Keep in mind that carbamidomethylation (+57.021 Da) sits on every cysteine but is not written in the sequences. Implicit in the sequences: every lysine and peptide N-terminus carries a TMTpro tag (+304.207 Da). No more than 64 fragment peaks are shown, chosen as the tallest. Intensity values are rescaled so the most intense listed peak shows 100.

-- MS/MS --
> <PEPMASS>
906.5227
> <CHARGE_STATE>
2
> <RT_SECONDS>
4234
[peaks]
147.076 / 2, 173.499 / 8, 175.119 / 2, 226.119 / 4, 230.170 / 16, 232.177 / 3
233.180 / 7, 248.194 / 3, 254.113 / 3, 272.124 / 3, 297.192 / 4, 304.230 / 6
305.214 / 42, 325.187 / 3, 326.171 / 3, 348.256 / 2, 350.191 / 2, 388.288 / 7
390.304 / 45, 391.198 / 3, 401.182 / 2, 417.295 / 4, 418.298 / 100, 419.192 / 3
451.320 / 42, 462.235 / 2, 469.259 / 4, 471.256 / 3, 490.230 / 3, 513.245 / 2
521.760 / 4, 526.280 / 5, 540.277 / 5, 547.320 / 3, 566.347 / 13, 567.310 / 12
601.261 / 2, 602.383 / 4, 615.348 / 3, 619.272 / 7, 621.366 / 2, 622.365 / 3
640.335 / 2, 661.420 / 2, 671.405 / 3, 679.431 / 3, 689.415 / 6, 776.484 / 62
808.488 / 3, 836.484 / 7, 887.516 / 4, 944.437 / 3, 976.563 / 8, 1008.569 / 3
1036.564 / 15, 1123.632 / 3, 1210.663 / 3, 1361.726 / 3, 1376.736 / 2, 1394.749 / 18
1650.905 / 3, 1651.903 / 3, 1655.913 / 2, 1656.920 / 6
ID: LPSSFAEPLDK, probability 99%
Modified residues: only the fixed ones
Formula: C71[13C]14H136N14[15N]4O24
Calculated mass: 1811.0326 Da
Error: -1.0 ppm
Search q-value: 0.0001
From protein: Microtubule-associated protein 2 (Map2, P15146)
Protein positions: 167-177
Species: Rattus norvegicus
Stretches of unproven order: P2-S3, A6-E7
Fragment assignments: [(254.113, "int(PSS-H2O)"), (272.124, "int(PSS)"), (305.214, "cleaved tag"), (326.171, "int(PLD)"), (390.304, "a1"), (418.298, "b1"), (419.192, "int(PSSF)"), (451.320, "y1"), (490.230, "int(PSSFA)"), (566.347, "y2"), (602.383, "b3"), (619.272, "int(PSSFAE)"), (661.420, "y3-H2O"), (671.405, "b4-H2O"), (679.431, "y3"), (689.415, "b4"), (776.484, "y4"), (808.488, "a5"), (836.484, "b5"), (887.516, "y5-H2O"), (976.563, "y6"), (1008.569, "a7"), (1036.564, "b7"), (1123.632, "y7"), (1210.663, "y8"), (1361.726, "b10"), (1376.736, "y10-H2O"), (1394.749, "y10")]

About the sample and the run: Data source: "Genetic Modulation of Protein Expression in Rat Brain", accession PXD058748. The sample was prepared from Rattus norvegicus. Conditions of this sample: material: whole brain. Proteins were proteolysed with trypsin. Acquired on Orbitrap Fusion with HCD.